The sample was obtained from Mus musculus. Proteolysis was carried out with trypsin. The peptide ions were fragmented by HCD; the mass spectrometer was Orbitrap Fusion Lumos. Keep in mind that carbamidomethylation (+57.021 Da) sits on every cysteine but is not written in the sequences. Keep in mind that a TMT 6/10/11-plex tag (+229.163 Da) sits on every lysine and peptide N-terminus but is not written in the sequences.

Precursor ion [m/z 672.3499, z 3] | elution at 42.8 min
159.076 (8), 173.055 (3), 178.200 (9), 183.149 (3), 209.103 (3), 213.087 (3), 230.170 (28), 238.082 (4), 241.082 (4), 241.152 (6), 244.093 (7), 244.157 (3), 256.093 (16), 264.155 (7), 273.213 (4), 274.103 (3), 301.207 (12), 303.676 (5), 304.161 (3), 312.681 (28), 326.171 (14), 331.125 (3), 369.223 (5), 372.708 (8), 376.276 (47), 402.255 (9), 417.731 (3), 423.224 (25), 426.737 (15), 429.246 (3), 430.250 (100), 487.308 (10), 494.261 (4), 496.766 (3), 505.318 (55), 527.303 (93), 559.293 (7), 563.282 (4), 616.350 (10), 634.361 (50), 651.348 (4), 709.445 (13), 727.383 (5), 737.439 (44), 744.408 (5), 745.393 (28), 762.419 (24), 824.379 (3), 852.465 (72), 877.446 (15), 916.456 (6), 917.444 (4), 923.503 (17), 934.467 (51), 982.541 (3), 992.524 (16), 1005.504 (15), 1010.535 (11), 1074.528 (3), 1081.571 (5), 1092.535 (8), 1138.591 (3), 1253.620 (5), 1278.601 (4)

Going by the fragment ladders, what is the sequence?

Precursor m/z 672.3499 at 3+ works out to 2014.028 Da neutral mass.

For the y series, read from the C-terminus and start from water plus a proton (19.018):
y1 376.276: +357.258 = K(+229.16)
y2 505.318: +129.042 = E
y3 634.361: +129.043 = E
y4 762.419: +128.058 = Q
y5 877.446: +115.027 = D
y6 934.467: +57.021 = G
y7 1005.504: +71.037 = A
y8 1092.535: +87.031 = S
y 1278.601: +186.066 = a gap that could be W, or A + D, or E + G
Remainder from the last y ion to MH+: 736.43 = a gap that this step does not resolve

Reading from the N-terminal end, the b series starts at a proton (1.007):
b1 301.207: +300.200 = A with the terminal +229.16
b2 430.250: +129.043 = E
b3 527.303: +97.053 = P
b5 737.439: +210.136 = a gap that could be L/I + P
b6 852.465: +115.026 = a gap consistent with D
b7 923.503: +71.038 = A
b8 1010.535: +87.032 = S
b9 1081.571: +71.036 = A
b10 1138.591: +57.020 = G
b11 1253.620: +115.029 = D

Partial sequence: AEP[210.136 Da][115.026 Da]ASAGDQEEK.

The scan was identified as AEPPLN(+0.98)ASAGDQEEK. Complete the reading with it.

210.136 = PL (calculated 210.137)
115.026 = N(+0.98) (calculated 115.027)
Its calculated mass is 2014.026 Da, and the precursor gives 2014.028.

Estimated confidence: high
Fragment matches:
internal AS	159.076
internal GD	173.055
whole tag	230.170
internal DQ	244.093
y2-18^2+	244.157
internal N(+0.98)AS-18	256.093
a1	273.213
internal N(+0.98)AS	274.103
b1	301.207
internal PLN(+0.98)	326.171
internal SAGD	331.125
y4-18^2+	372.708
y1	376.276
a2	402.255
internal PPLN(+0.98)	423.224
b2	430.250
y2-18	487.308
internal PPLN(+0.98)A	494.261
y2	505.318
b3	527.303
y3-18	616.350
y3	634.361
a5	709.445
b5	737.439
y4-18	744.408
y4-17	745.393
y4	762.419
b6	852.465
y5	877.446
y6-18	916.456
y6-17	917.444
b7	923.503
y6	934.467
a8	982.541
b8-18	992.524
y7	1005.504
b8	1010.535
y8-18	1074.528
b9	1081.571
y8	1092.535
b10	1138.591
b11	1253.620
y10	1278.601